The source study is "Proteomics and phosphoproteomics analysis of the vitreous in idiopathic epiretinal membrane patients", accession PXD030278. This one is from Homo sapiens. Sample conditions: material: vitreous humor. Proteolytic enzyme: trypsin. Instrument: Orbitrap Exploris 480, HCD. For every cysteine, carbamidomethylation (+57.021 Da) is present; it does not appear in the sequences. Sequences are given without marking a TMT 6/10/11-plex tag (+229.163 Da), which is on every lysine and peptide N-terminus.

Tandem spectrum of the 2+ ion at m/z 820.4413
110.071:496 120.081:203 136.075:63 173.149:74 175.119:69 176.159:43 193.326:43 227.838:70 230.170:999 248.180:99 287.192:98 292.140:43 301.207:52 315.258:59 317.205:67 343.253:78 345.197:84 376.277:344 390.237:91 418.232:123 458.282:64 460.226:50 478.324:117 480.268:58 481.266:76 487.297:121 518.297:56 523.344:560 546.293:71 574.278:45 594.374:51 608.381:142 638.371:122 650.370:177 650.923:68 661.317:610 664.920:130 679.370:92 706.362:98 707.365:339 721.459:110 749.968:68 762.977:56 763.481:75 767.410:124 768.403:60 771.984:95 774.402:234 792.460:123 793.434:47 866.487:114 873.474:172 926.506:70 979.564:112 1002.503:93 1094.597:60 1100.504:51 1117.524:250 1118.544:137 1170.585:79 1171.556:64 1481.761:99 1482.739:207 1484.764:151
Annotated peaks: 376.277 y1, 523.344 y2, 638.371 y3, 767.410 y4, 866.487 y5, 979.564 y6, 1094.597 y7, 287.192 b1, 418.232 b2, 546.293 b3, 661.317 b4, 774.402 b5, 873.474 b6, 1002.503 b7, 1117.524 b8, 1100.504 b8-NH3, 390.237 a2, 518.297 a3, 120.081 Imm-F, 230.170 cleaved tag
Putative IDs:
1. GMQDLVEDFK, near certain
Modifications: only the fixed ones; Elemental formula: C67[13C]8H120N14[15N]2O22S; Calculated monoisotopic mass: 1638.8693 Da; Precursor mass error: -0.8 ppm; Bond coverage: 9 of 9; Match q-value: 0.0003; Protein: Keratin, type II cytoskeletal 6A (KRT6A, P02538); Neutral mass: 1638.868 Da; Residues whose order the peaks leave open: none